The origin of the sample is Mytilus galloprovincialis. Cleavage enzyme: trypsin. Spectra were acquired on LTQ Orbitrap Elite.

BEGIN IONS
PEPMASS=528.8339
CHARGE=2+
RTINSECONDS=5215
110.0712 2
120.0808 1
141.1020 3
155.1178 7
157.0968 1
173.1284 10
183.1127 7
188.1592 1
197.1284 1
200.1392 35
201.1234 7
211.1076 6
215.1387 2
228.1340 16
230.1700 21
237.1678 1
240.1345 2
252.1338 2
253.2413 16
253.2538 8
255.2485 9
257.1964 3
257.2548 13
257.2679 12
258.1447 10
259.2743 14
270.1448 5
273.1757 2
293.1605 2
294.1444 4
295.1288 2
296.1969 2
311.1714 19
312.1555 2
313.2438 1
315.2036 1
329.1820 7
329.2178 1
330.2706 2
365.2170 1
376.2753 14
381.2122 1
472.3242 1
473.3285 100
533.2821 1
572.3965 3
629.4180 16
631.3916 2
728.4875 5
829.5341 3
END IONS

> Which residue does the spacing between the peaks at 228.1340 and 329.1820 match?
The gap equals 101.0480 and corresponds to threonine (T), which has a residue mass of 101.0477.

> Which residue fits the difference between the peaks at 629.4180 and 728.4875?
Gap: 99.0695 | Match: valine (V) | Residue mass: 99.0684

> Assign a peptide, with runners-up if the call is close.
NLTVGVPK(tmt)
Certainty: 0.99
Other contenders: none

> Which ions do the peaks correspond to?
  157.0968 internal VG
  173.1284 internal TV-CO
  183.1127 internal TV-H2O
  197.1284 internal VP
  200.1392 a2+
  201.1234 internal TV
  211.1076 b2-NH3+
  215.1387 internal LT
  228.1340 b2+
  230.1700 cleaved tag
  240.1345 internal TVG-H2O
  258.1447 internal TVG
  311.1714 b3-H2O+
  312.1555 b3-NH3+
  329.1820 b3+
  376.2753 y1+
  473.3285 y2+
  572.3965 y3+
  629.4180 y4+
  728.4875 y5+
  829.5341 y6+

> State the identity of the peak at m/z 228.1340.
The ion observed at m/z 228.1340 is b2+. It represents the first 2 residues (NL), charge 1+.

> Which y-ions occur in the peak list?
y1, y2, y3, y4, y5 and y6.

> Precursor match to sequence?
Calc. m/z 528.8344, error -0.9 ppm.

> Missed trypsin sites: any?
The peptide contains none.